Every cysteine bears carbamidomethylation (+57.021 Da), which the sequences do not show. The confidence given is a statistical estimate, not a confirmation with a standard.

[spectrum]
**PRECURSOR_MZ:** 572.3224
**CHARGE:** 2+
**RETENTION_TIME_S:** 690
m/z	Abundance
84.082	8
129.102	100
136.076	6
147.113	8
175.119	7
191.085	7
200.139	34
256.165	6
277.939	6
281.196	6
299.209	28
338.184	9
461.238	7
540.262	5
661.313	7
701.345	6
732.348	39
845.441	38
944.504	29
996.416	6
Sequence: AKVIAAEGEQK - 99%
Modifications: none
Formula: C49H86N14O17
Monoisotopic mass: 1142.6295 Da
Intensity explained: 86%
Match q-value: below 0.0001
Precursor neutral mass: 1142.630 Da
Order not fixed by the main ion series: A1-K2, A6-E7, G8-Q10
Marked peaks:
ion	m/z
y1	147.113
y4	461.238
y6	661.313
y7	732.348
y8	845.441
y9	944.504
b2	200.139
b3	299.209
y1-H2O	129.102
b3-H2O	281.196
int. IAA	256.165
imm(K-NH3)	84.082

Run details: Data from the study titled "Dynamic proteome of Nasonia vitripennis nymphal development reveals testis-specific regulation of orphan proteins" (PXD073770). Organism: Nasonia vitripennis. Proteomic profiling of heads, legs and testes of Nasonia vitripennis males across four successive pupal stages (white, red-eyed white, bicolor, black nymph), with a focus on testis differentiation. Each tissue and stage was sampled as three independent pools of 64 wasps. Cleaved with trypsin. Measured on Q Exactive HF.